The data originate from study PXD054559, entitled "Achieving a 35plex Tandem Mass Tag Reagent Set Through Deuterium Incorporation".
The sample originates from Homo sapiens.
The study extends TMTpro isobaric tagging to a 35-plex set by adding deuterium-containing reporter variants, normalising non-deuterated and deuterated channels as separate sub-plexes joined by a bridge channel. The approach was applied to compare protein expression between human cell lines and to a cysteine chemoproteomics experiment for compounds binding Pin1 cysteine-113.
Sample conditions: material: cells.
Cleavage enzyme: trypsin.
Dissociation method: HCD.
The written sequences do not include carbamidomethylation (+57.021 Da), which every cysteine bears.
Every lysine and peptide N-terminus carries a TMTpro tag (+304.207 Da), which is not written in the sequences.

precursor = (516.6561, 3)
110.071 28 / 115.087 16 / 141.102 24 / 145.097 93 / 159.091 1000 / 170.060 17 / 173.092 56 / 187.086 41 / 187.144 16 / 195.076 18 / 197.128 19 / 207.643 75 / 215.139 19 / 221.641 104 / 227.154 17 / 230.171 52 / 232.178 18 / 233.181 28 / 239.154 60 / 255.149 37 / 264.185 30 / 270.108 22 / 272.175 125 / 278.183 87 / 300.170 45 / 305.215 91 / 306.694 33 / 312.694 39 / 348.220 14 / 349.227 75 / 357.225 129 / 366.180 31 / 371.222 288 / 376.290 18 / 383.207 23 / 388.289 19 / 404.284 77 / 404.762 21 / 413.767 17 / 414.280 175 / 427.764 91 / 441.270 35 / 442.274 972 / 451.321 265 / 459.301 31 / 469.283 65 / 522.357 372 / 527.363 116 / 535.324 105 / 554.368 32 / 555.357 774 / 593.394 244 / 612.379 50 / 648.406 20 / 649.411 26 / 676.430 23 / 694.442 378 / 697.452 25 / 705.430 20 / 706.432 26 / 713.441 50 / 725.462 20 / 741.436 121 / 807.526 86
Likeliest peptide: HIWITAAK
Posterior probability: 99%
Close rivals: none
PTMs: only the fixed ones
Molecular formula: C61[13C]14H120N14[15N]4O16
Calculated mass: 1546.9481 Da
Matched intensity: 81%
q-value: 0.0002
Order not shown by the fragments: none
Fragment assignments: 110.071 -> H immonium, 145.097 -> int TA-28, 159.091 -> W immonium, 173.092 -> int TA, 187.144 -> int IT-28, 197.128 -> int IT-18, 215.139 -> int IT, 221.641 -> b1(2+), 272.175 -> int IW-28, 278.183 -> b2(2+), 300.170 -> int IW, 305.215 -> cleaved tag, 371.222 -> b3(2+), 414.280 -> a1, 427.764 -> b4(2+), 442.274 -> b1, 451.321 -> y1, 469.283 -> b5-18(2+), 522.357 -> y2, 527.363 -> a2, 555.357 -> b2, 593.394 -> y3, 676.430 -> y4-18, 694.442 -> y4, 713.441 -> a3, 741.436 -> b3, 807.526 -> y5